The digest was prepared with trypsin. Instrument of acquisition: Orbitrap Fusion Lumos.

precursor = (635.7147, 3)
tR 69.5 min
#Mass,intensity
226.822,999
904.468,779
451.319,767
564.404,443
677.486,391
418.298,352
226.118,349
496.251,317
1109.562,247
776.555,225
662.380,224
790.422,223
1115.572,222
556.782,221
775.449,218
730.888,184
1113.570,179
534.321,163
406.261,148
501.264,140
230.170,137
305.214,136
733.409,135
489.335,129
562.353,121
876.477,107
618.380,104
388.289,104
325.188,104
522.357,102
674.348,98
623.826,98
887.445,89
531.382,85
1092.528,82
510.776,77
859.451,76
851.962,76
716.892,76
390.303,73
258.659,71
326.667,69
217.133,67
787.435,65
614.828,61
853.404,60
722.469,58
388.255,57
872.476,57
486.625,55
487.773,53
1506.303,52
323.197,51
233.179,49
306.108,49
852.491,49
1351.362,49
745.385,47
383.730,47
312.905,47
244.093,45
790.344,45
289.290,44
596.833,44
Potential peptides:
1) [+304.2071]-IAEDGNPQVLIK[+304.2071] 99%
Molecular formula: C73[13C]14H147N17[15N]4O25
Error: -0.3 ppm
Share of listed intensity explained: 40%
Bonds covered: 10 of 11
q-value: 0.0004
Observed mass: 1904.122 Da
Fragment ions: [(904.468, "b6"), (451.319, "y1"), (564.404, "y2"), (677.486, "y3"), (418.298, "b1"), (776.555, "y4"), (790.422, "b5"), (305.214, "tag ion"), (733.409, "b4"), (489.335, "b2"), (876.477, "a6"), (618.380, "b3"), (325.188, "int PQV"), (887.445, "b6-NH3"), (390.303, "a1")]